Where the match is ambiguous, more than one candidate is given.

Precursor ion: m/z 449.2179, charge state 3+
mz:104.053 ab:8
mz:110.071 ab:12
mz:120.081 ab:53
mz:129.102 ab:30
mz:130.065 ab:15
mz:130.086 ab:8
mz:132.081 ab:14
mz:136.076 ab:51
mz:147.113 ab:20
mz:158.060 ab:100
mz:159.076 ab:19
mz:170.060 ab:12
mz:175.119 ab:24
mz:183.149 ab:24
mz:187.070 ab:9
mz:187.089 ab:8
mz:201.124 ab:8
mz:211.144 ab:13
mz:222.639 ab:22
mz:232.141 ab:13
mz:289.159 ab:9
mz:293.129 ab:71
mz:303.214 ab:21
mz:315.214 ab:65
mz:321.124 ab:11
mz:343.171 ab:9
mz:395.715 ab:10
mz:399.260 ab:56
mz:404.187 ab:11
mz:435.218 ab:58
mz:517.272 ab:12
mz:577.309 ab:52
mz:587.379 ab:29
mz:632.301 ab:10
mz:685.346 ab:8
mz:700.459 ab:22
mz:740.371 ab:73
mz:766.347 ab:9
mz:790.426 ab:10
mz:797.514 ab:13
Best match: DAPMFVMGVNHK
Confidence in the match: 90%
Also possible: -
PTMs: none; Theoretical neutral mass: 1344.6319 Da; Precursor error: +0.0 ppm; Bonds covered: 3 of 11; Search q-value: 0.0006
Peak labels: {"104.053": "immonium M", "110.071": "immonium H", "120.081": "immonium F", "129.102": "y1-H2O", "130.086": "y1-NH3", "147.113": "y1", "159.076": "a2", "187.070": "b2", "343.171": "y6^2", "685.346": "y6"}

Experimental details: Sample source (organism): Maribacter sp. MAR_2009_72. Recorded for this sample: strain: MAR_2009_72 (DSM 29384); material: cells; medium: HaHa_100V with 0.3 g/L casamino acids; treatment: galactose; dose: 2 g/L; time: harvest at OD600 0.25. The digestion used trypsin. Instrument: Q Exactive HF (fragmentation by HCD).